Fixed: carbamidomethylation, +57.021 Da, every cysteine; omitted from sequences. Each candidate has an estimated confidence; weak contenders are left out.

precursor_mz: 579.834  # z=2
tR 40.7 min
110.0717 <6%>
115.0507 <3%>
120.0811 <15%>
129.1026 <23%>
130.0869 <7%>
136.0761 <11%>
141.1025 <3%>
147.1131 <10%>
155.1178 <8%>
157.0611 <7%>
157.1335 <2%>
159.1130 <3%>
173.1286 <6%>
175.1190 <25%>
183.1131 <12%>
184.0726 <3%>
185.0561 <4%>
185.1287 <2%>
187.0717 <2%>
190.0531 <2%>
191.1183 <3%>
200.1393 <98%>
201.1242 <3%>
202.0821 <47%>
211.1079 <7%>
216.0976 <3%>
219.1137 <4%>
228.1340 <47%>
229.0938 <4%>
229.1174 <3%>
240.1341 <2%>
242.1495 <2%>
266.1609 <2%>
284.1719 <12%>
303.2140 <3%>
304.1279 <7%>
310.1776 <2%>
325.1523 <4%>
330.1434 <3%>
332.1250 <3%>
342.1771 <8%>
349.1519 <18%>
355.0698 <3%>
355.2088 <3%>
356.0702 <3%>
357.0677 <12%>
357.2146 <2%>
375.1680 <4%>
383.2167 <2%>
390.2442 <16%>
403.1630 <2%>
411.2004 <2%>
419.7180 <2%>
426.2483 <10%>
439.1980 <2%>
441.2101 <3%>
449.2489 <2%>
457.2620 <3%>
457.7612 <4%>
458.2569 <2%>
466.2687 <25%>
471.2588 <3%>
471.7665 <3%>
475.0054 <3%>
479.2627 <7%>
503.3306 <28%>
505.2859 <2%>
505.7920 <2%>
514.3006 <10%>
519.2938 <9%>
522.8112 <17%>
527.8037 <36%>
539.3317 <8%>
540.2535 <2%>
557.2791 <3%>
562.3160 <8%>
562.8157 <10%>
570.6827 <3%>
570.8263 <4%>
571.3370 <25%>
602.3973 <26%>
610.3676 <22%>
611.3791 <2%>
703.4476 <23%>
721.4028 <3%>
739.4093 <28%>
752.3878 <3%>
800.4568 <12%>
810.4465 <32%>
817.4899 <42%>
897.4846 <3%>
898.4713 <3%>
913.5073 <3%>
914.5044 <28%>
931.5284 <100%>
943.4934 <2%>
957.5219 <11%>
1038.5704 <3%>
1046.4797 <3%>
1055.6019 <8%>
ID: NLNNTVLSKR
Confidence: high
Mods: none
Formula: C48H87N17O16
Monoisotopic mass: 1157.6517 Da
Share of listed intensity explained: 52%
Backbone bonds with an ion: 9 of 9
Organism: Homo sapiens
Measured neutral mass: 1157.653 Da
Explained peaks: 175.12 -> y1, 303.21 -> y2, 390.24 -> y3, 503.33 -> y4, 602.40 -> y5, 703.45 -> y6, 817.49 -> y7, 931.53 -> y8, 466.27 -> y8 2+, 522.81 -> y9 2+, 228.13 -> b2, 342.18 -> b3, 800.46 -> y7-NH3, 914.50 -> y8-NH3, 457.26 -> y8-H2O 2+, 457.76 -> y8-NH3 2+, 514.30 -> y9-NH3 2+, 211.11 -> b2-NH3, 325.15 -> b3-NH3, 439.20 -> b4-NH3, 752.39 -> b7-NH3, 200.14 -> a2, 570.83 -> precursor-H2O 2+, 173.13 -> internal TV-CO, 183.11 -> internal TV-H2O, 201.12 -> internal TV, 216.10 -> internal NT, 229.09 -> internal NN, 330.14 -> internal NNT

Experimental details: The sample was obtained from Homo sapiens. The fragments were produced by HCD.